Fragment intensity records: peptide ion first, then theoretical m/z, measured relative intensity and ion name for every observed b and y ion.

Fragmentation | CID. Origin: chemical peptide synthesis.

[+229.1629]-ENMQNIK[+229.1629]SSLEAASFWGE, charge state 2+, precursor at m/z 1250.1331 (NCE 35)
	359.213   15 [b1]
	473.256   61 [b2]
	604.296   61 [b3]
	696.299   15 [y6]
	732.355   106 [b4]
	745.906   151 [b9 2+]
	767.336   30 [y7]
	802.448   212 [b10 2+]
	846.398   197 [b5]
	866.969   833 [b11 2+]
	902.487   970 [b12 2+]
	938.006   1000 [b13 2+]
	959.482   242 [b6]
	981.522   849 [b14 2+]
	1009.463   30 [y9]
	1055.056   424 [b15 2+]
	1096.495   45 [y10]
	1148.096   591 [b16 2+]
	1176.607   576 [b17 2+]
	1316.740   182 [b7]
	1403.772   76 [b8]
	1490.804   45 [b9]
	1540.785   151 [y12]
	1603.888   76 [b10]
	1653.869   30 [y13]
	1732.930   121 [b11]
	1767.911   15 [y14]
	1803.968   61 [b12]
	1875.005   61 [b13]
	1962.037   30 [b14]

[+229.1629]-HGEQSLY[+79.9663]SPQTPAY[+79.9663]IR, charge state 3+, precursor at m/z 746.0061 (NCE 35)
	288.203   20 [y2]
	301.639   40 [y4 2+]
	341.180   40 [b4 2+]
	350.165   50 [y5 2+]
	367.229   50 [b1]
	384.696   120 [b5 2+]
	400.689   50 [y6 2+]
	424.251   30 [b2]
	441.238   80 [b6 2+]
	464.718   40 [y7 2+]
	513.244   700 [y8 2+]
	531.233   80 [y3]
	553.293   90 [b3]
	556.760   250 [y9 2+]
	562.752   400 [b7 2+]
	602.270   70 [y4]
	606.268   270 [b8 2+]
	654.795   80 [b9 2+]
	678.275   110 [y10 2+]
	681.352   140 [b4]
	699.323   790 [y5]
	718.824   1000 [b10 2+]
	734.817   440 [y11 2+]
	768.384   60 [b5]
	769.348   230 [b11 2+]
	778.333   110 [y12 2+]
	800.370   420 [y6]
	817.874   50 [b12 2+]
	842.363   30 [y13 2+]
	853.393   80 [b13 2+]
	881.468   180 [b6]
	906.884   30 [y14 2+]
	928.429   30 [y7]
	935.395   20 [y15 2+]
	974.908   60 [b14 2+]
	1025.482   220 [y8]
	1031.450   180 [b15 2+]
	1112.514   140 [y9]
	1124.498   240 [b7]
	1211.530   260 [b8]
	1355.543   70 [y10]
	1436.641   20 [b10]

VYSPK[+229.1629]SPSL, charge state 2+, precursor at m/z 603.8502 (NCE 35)
	263.139   40 [b2]
	316.187   70 [y3]
	350.171   60 [b3]
	403.219   30 [y4]
	429.268   440 [y6 2+]
	472.784   1000 [y7 2+]
	494.787   20 [b7 2+]
	538.303   90 [b8 2+]
	554.316   50 [y8 2+]
	804.482   30 [b5]
	857.529   170 [y6]
	891.514   90 [b6]
	944.561   130 [y7]

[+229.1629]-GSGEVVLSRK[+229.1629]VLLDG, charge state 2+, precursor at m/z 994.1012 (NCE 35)
	515.335   30 [y7 2+]
	560.288   30 [b4]
	659.356   20 [b5]
	714.461   20 [y11 2+]
	736.453   30 [b10 2+]
	758.425   30 [b6]
	785.988   100 [b11 2+]
	842.530   150 [b12 2+]
	851.009   10 [y14 2+]
	871.509   20 [b7]
	873.561   10 [y6]
	899.072   140 [b13 2+]
	956.585   1000 [b14 2+]
	958.541   30 [b8]
	1114.642   10 [b9]
	1116.694   20 [y8]
	1229.778   10 [y9]
	1427.915   10 [y11]

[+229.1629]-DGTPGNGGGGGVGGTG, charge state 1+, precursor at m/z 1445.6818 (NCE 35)
	402.219   20 [b2]
	447.220   10 [y6]
	503.266   160 [b3]
	561.263   20 [y8]
	618.284   20 [y9]
	657.341   110 [b5]
	675.306   40 [y10]
	771.383   250 [b6]
	789.349   50 [y11]
	828.405   140 [b7]
	885.426   140 [b8]
	942.448   190 [b9]
	943.423   1000 [y13]
	999.469   120 [b10]
	1044.470   50 [y14]
	1056.491   460 [b11]
	1101.492   160 [y15]
	1155.559   610 [b12]
	1212.581   280 [b13]
	1269.602   320 [b14]
	1370.650   470 [b15]

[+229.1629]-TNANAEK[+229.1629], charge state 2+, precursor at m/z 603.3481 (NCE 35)
	331.218   340 [b1]
	345.703   10 [y4 2+]
	376.276   1000 [y1]
	438.243   20 [y6 2+]
	445.261   310 [b2]
	505.318   350 [y2]
	516.298   380 [b3]
	576.355   470 [y3]
	630.341   400 [b4]
	690.398   560 [y4]
	701.378   330 [b5]
	761.435   410 [y5]
	830.421   830 [b6]
	875.478   640 [y6]

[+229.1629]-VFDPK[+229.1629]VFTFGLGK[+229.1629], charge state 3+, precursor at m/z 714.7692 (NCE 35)
	329.239   20 [b1]
	433.297   30 [y2]
	476.307   10 [b2]
	523.326   20 [b5 2+]
	546.381   10 [y3]
	572.860   20 [b6 2+]
	591.334   410 [b3]
	603.403   40 [y4]
	646.394   40 [b7 2+]
	688.387   20 [b4]
	696.918   40 [b8 2+]
	750.471   30 [y5]
	770.452   30 [b9 2+]
	776.487   1000 [y10 2+]
	798.963   40 [b10 2+]
	851.519   30 [y6]
	855.505   30 [b11 2+]
	884.016   10 [b12 2+]
	907.534   40 [y12 2+]
	998.587   30 [y7]
	1097.656   10 [y8]

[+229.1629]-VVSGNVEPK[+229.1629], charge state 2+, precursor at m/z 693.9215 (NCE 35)
	329.239   200 [b1]
	376.276   270 [y1]
	428.307   110 [b2]
	473.328   950 [y2]
	515.339   100 [b3]
	529.806   50 [y8 2+]
	572.361   1000 [b4]
	602.371   170 [y3]
	686.403   140 [b5]
	701.440   30 [y4]
	785.472   170 [b6]
	815.482   320 [y5]
	872.504   120 [y6]
	914.514   700 [b7]
	959.536   180 [y7]
	1011.567   60 [b8]
	1058.604   290 [y8]

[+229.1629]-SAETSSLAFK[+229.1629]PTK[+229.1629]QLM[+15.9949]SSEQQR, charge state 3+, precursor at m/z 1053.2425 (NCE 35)
	740.924   1000 [b10 2+]
	839.974   333 [b12 2+]
	905.478   333 [b7]
	976.515   667 [b8]
	994.462   333 [y8]
	1018.072   1000 [y13 2+]
	1018.603   667 [b13 2+]
	1139.175   333 [b15 2+]
	1321.223   667 [y19 2+]
	1364.246   333 [b19 2+]
	1480.841   333 [b10]
	1492.304   667 [b21 2+]
	1677.879   333 [y12]

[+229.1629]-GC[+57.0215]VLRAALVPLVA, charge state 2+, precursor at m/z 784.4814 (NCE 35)
	399.260   110 [y4]
	479.279   30 [b7 2+]
	498.329   20 [y5]
	535.821   150 [b8 2+]
	546.291   10 [b3]
	585.355   420 [b9 2+]
	633.881   240 [b10 2+]
	659.375   30 [b4]
	682.450   30 [y7]
	690.423   800 [b11 2+]
	739.958   1000 [b12 2+]
	753.487   30 [y8]
	815.476   10 [b5]
	909.588   20 [y9]
	957.550   30 [b7]
	1022.672   10 [y10]
	1070.634   90 [b8]
	1169.703   550 [b9]
	1379.839   30 [b11]

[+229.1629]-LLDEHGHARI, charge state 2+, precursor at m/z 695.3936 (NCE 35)
	288.203   10 [y2]
	343.254   120 [b1]
	359.240   40 [y3]
	456.338   90 [b2]
	496.299   50 [y4]
	516.277   50 [b7 2+]
	524.270   10 [y9 2+]
	551.796   60 [b8 2+]
	553.320   80 [y5]
	571.365   1000 [b3]
	629.846   260 [b9 2+]
	690.379   110 [y6]
	700.408   110 [b4]
	819.422   720 [y7]
	837.467   70 [b5]
	894.488   50 [b6]
	934.449   120 [y8]
	1031.547   50 [b7]
	1047.533   150 [y9]
	1102.584   30 [b8]

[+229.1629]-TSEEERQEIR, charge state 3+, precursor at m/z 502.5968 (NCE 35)
	175.119   70 [y1]
	288.203   430 [y2]
	351.206   80 [y5 2+]
	415.728   620 [y6 2+]
	417.246   30 [y3]
	418.250   20 [b2]
	480.249   280 [y7 2+]
	481.243   140 [b6 2+]
	545.304   80 [y4]
	547.292   100 [b3]
	588.286   10 [y9 2+]
	609.794   1000 [b8 2+]
	666.336   190 [b9 2+]
	676.335   270 [b4]
	805.378   30 [b5]